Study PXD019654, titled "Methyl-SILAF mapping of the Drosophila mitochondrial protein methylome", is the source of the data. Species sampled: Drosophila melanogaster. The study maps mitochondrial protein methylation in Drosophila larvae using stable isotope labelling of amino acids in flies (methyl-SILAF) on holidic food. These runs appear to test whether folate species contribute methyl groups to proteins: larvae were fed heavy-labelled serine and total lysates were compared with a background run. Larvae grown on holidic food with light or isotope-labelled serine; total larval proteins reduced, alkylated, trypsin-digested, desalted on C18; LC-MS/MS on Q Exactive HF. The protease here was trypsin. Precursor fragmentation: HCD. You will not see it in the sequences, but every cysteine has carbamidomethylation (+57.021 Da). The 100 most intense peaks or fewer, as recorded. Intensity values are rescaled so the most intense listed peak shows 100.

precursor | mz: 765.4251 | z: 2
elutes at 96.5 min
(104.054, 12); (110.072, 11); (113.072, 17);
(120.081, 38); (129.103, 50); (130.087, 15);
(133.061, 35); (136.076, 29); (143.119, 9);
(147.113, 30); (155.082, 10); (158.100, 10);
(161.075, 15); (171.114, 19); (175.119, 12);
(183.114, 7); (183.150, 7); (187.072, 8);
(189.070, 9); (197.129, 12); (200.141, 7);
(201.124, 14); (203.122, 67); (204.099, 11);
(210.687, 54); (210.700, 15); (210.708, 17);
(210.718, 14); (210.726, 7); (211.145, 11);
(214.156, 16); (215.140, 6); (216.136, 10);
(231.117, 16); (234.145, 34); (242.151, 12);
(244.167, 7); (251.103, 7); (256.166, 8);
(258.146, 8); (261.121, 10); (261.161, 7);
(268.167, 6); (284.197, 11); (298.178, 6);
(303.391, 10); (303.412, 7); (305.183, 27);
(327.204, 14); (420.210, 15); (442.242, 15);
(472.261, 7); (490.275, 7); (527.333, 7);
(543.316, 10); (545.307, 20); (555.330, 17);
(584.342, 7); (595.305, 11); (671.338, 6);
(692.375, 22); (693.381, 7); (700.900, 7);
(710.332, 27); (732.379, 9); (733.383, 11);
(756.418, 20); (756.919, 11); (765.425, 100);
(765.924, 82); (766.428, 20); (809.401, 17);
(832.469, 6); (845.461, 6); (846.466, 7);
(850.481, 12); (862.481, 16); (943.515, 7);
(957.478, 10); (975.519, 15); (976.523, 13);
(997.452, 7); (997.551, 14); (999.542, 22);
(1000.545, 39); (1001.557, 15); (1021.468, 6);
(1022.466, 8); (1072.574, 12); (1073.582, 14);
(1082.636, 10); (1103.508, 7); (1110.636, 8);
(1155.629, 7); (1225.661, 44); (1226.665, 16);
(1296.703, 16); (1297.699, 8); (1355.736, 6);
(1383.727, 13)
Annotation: 120.081 = immonium F | 129.103 = y1-H2O | 130.087 = y1-NH3 | 147.113 = y1 | 201.124 = a2 | 216.136 = y2-H2O | 234.145 = y2 | 258.146 = a3 | 305.183 = y3 | 420.210 = y4 | 442.242 = b4 | 490.275 = b9-H2O++ | 527.333 = a5 | 555.330 = b5 | 671.338 = PPTFLD internal | 692.375 = b13++ | 700.900 = y13++ | 756.418 = precursor-H2O++ | 756.919 = precursor-H2O++ isotope | 765.425 = precursor++ | 765.924 = precursor++ isotope | 766.428 = precursor++ 2nd isotope | 832.469 = b8-H2O | 850.481 = b8 | 975.519 = y9 | 976.523 = y9 isotope | 997.551 = b9 | 1082.636 = a10 | 1110.636 = b10 | 1225.661 = b11 | 1226.665 = b11 isotope | 1296.703 = b12 | 1297.699 = b12 isotope | 1355.736 = a13 | 1383.727 = b13
Rank 1: EVGRLPPTFLDASK (prob. 0.99)
Mods: none; Elemental formula: C69H112N18O21; Precursor error: +7.0 ppm; Matched intensity: 46%; Backbone bonds with an ion: 9 of 13; Protein: ATP synthase subunit gamma, mitochondrial (ATPsyngamma, O01666); Organism: Drosophila melanogaster; Precursor neutral mass: 1528.836 Da; Cleavage: one end was not made by the enzyme